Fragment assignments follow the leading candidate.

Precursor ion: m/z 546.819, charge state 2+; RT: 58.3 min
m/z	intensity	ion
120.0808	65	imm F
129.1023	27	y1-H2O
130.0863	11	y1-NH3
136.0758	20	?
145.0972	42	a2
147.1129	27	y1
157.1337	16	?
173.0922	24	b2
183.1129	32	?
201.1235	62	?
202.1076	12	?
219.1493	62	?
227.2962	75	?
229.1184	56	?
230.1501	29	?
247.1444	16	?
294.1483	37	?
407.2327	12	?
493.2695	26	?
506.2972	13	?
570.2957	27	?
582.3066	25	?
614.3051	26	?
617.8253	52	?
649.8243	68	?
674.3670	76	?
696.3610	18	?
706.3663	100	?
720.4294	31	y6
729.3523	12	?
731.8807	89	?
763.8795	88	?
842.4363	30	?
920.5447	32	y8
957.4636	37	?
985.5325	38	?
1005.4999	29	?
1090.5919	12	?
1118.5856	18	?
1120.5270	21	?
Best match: TASIALFEIK
Estimated confidence: toss-up
Close rivals: none in contention

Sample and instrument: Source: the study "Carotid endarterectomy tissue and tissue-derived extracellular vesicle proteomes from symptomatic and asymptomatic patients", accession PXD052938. Sample: Homo sapiens. Proteolysis was carried out with trypsin. Precursors were fragmented using HCD; instrument: Orbitrap Exploris 480.